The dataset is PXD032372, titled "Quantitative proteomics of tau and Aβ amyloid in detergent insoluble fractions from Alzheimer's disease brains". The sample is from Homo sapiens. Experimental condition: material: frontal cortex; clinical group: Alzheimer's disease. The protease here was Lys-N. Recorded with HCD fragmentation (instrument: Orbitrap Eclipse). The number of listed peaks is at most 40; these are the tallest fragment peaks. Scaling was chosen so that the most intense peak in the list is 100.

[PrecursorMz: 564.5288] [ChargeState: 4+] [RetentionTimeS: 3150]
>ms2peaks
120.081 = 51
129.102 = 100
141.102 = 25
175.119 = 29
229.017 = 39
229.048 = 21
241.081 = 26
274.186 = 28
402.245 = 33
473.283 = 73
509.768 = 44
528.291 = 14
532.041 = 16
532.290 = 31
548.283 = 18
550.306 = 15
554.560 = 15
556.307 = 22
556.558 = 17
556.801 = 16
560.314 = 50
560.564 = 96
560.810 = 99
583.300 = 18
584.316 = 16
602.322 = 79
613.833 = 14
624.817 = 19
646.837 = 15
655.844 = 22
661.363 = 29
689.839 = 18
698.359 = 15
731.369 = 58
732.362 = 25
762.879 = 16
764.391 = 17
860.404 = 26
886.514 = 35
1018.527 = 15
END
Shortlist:
#1 [Carbamidomethyl]-KTFNIKNDFTEEEEAQVR [outside chance]
#2 K[Carbamidomethyl]TFNIKNDFTEEEEAQVR [outside chance]
Assignments (first sequence):
* 602.322 = y5+
* 473.283 = y4+
* 731.369 = y6+
* 120.081 = Imm-F
* 509.768 = b8++
* 402.245 = y3+
* 661.363 = b5+
* 175.119 = y1+
* 274.186 = y2+
* 860.404 = y7+
* 624.817 = b10-H2O++
* 583.300 = b9++
* 548.283 = b4+
* 689.839 = b11-NH3++
* 762.879 = b12++
* 584.316 = y5-H2O+
* 698.359 = b11++
* 1018.527 = b8+